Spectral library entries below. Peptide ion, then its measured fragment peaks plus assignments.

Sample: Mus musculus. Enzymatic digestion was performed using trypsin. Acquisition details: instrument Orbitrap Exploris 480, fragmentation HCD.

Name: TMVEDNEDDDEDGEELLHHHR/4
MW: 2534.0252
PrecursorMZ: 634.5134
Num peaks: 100
110.071 73 H immonium
129.102 48
136.075 34
143.118 11
147.112 22
156.076 29
157.097 83
157.133 16
159.091 51
166.061 12
171.113 11
173.128 38
175.119 93 y_1
182.081 16
182.128 32
183.113 33
185.055 18
185.128 17
187.071 15
199.071 11
200.139 61
201.123 30
205.100 90 a_2
210.123 24
217.081 12
223.155 12
227.066 19
227.100 11
228.133 31
229.116 22
231.061 21
233.095 89 b_2
234.123 12
242.150 14
245.076 23
251.150 38
274.119 14
293.651 12 y_4++
300.127 11
302.113 40
312.178 60 y_2
316.113 13 internal-GEE
319.160 14
324.190 15
332.163 27 b_3
333.193 62
338.180 14
342.092 15
344.145 13 internal-VED
406.735 11 y_6++
431.140 12 internal-EDGE
449.236 94 y_3
450.203 23
461.207 14 b_4
466.239 16
471.256 17 y_7++
519.271 21
537.276 22
564.289 76 y_9++
576.230 11 b_5
578.789 18
586.294 100 y_4
616.310 19
617.301 23
621.801 61 y_10++
625.340 23
626.330 13
627.993 16
642.396 45
666.316 12
666.820 36
674.339 26
677.317 34 y_11-H2O++
686.325 32 y_11++
699.379 53 y_5
716.353 12
741.321 18
742.475 11
743.834 29 y_12++
744.858 30
780.385 23
801.349 31 y_13++
803.376 15
804.378 17
812.466 25 y_6
850.389 24
858.863 24 y_14++
904.392 33
907.457 11
931.435 24
932.449 31
941.505 21 y_7
967.556 19
968.559 44
1019.514 29
1060.482 29
1061.483 33
1127.571 12 y_9
1174.568 16
1332.635 19
Confidence: confident, 99%

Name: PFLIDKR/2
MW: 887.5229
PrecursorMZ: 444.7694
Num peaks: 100
110.071 37
116.070 3
120.081 100 F immonium
129.102 7
130.086 3
132.081 4
136.076 3
138.066 3
142.159 2
143.118 5
145.043 2
147.113 6
157.133 2
158.093 4 y_1-NH3
162.102 4
166.061 17
175.119 54 y_1
183.149 8
185.093 2
187.144 10
197.128 4
201.123 3
204.134 3
207.124 10
209.140 11
215.138 7
217.108 2
217.133 16 a_2
217.171 3
219.149 43
223.154 3
226.082 5
227.791 9
233.165 11
235.119 61
235.149 3
237.135 9
244.165 2
245.128 11 b_2
245.164 6
247.143 21
251.151 6
252.147 2
256.075 5
260.197 6
261.158 4
270.109 3
274.085 6
285.099 3
285.134 4
287.080 7
287.134 4
295.150 4
303.214 21 y_2
310.211 4
312.176 3
313.096 30
323.181 15
331.108 17
334.186 9
344.198 3
349.198 4 b_6-NH3++
357.174 3
362.701 2
364.233 3
371.709 26
382.151 3
384.189 4
392.204 11
400.160 5
401.150 2
409.230 68
418.240 3 y_3
426.207 2
427.192 12
465.284 4
469.183 7
487.191 7
508.299 32
513.241 2
525.300 3
531.326 5 y_4
576.311 3
600.279 4
612.349 2
616.365 3
644.408 16 y_5
645.354 12
713.358 5
725.424 3
727.379 4
742.409 38
774.429 3
791.481 14 y_6
796.399 7
814.408 16
840.462 4
909.484 6
927.495 9
928.482 2
Confidence: confident, 99%

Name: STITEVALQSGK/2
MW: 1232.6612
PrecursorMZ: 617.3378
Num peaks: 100
110.071 65
115.086 5
116.070 25
120.080 29
129.102 50 y_1-H2O
130.066 5
130.086 13 y_1-NH3
132.081 7
136.075 36
143.081 18
143.118 9 internal-VA-CO
147.113 21 y_1
157.133 12 internal-AL-CO
159.091 16
161.092 27 a_2
169.133 13
171.076 24 b_2-H2O
171.113 9 internal-VA
171.149 6
175.119 32
185.091 5
185.128 9 internal-AL
186.125 5 y_2-H2O
187.087 13
187.144 24 internal-TI-CO
189.087 39 b_2
197.128 26 internal-TI-H2O
201.122 6
203.102 8 internal-TE-CO
204.134 17 y_2
213.085 12 internal-TE-H2O
215.139 27 internal-TI
216.098 5 internal-QS
223.155 15
226.119 5
230.130 11
231.097 26 internal-TE
241.081 6
242.150 10 internal-LQ
249.125 5
251.150 10
254.115 5
255.146 6
256.167 6
258.121 15
260.106 5
272.171 8
284.160 39 b_3-H2O
288.204 7
291.166 47 y_3
300.156 12 internal-EVA
302.174 5 b_3
313.186 8 internal-ALQ
322.187 24
326.172 9
330.165 16 internal-TEV
371.195 5
373.210 7
383.206 7
385.206 9 b_4-H2O
393.138 6
401.209 30 y_4-H2O
402.198 27 y_4-NH3
403.217 10 b_4
415.227 5
419.225 38 y_4
470.233 6
496.261 8
514.291 16
532.317 37
550.298 6
571.295 7
572.288 6
586.317 5 y_6-NH3
589.324 7
599.294 5
603.353 59
613.314 7 b_6-H2O
642.343 7
678.407 6
685.377 5
699.352 20
702.413 61 y_7
750.351 23
799.387 10
799.900 7
813.445 12 y_8-H2O
828.394 14
831.456 47 y_8
841.455 6
855.933 7
863.437 20
914.492 7 y_9-H2O
915.483 6 y_9-NH3
932.503 100 y_9
956.489 5
975.464 24
1006.573 6
1045.587 17 y_10
1070.537 6 b_11-NH3
Confidence: confident, 99%

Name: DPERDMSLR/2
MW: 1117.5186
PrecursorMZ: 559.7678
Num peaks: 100
110.071 3
112.087 2 R-NH3 immonium
114.055 1
115.087 2
116.070 2
120.080 1
129.102 12
130.087 1
130.107 1
145.097 3
147.113 2
155.081 3
158.092 4 y_1-NH3
173.092 4
173.128 3 internal-SL-CO
175.119 19 y_1
183.112 1 internal-SL-H2O
185.091 2 a_2
185.164 2
199.107 2
201.123 4 internal-SL
209.092 2
213.087 1 b_2
226.118 4
227.097 1
229.118 2
243.097 1
244.129 3
254.150 6
260.196 1
261.155 2
271.176 3 y_2-NH3
272.124 2
272.169 1
288.203 32 y_2
322.153 2
326.143 1
328.187 1
339.202 1
357.211 1
375.236 1 y_3
383.203 1 internal-PER
386.201 1
389.205 6 y_6++
401.210 2
404.159 1
411.232 1
421.183 3
439.229 1
453.727 2 y_7++
458.718 2
472.237 1
484.734 1
493.247 3 y_8-H2O++
493.739 12 y_8-NH3++
498.230 5 b_4
500.248 1
502.252 100 y_8++
506.275 7 y_4
508.217 6
516.265 1
530.346 1
542.298 1
550.759 1 parent-H2O++
551.254 4 parent-NH3++
597.805 1
603.288 1 y_5-H2O
613.253 1 b_5
621.302 9 y_5
626.352 1
654.831 2
656.371 2
659.386 1
669.358 3
698.287 1
700.322 6
716.298 3 internal-PERDMS
736.328 10
759.433 2
760.426 5
761.442 5
767.404 1
769.461 2
775.425 1
776.435 2
797.374 2
801.393 4
829.384 3
831.322 2 b_7
846.414 1
847.404 2
849.413 9
872.533 1
873.524 3
874.522 6
882.472 1
889.417 5 y_7-NH3
910.462 1
916.415 1
948.480 2
Confidence: confident, 99%